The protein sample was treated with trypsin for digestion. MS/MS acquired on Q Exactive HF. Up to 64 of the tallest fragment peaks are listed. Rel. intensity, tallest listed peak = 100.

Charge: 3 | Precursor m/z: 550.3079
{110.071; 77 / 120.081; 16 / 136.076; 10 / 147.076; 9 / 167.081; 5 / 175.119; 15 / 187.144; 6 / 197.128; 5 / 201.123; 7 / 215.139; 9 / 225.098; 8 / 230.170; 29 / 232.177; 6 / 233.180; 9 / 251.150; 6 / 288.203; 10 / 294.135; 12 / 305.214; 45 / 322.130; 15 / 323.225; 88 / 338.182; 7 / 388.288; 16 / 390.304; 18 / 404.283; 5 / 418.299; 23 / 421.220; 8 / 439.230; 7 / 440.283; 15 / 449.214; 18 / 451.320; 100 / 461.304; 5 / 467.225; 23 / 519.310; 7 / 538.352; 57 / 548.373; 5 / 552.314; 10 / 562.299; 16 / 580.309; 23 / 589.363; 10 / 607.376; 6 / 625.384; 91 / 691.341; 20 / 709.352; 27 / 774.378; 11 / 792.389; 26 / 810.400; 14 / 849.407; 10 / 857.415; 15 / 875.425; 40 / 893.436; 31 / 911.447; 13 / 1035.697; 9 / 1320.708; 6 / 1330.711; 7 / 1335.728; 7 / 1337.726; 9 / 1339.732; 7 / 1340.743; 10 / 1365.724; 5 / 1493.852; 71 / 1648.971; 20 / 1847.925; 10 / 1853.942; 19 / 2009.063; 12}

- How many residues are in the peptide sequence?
  Length: 12 residues.

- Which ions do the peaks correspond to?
  451.320: y1 | 538.352: y2 | 625.384: y3 | 467.225: b4 | 580.309: b5 | 709.352: b6 | 810.400: b7 | 911.447: b8 | 607.376: y3-H2O | 449.214: b4-H2O | 562.299: b5-H2O | 691.341: b6-H2O | 792.389: b7-H2O | 893.436: b8-H2O | 215.139: a2 | 439.230: a4 | 552.314: a5 | 201.123: internal LS | 225.098: internal SH | 251.150: internal HL | 338.182: internal LSH | 110.071: imm H | 305.214: intact tag

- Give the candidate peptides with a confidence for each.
  ELSHLETTISSK(tmtpro)
Conf.: near certain, 99%
Alternatives: n/a

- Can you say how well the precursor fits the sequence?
  We calculate m/z 550.3074, so the error is +0.9 ppm.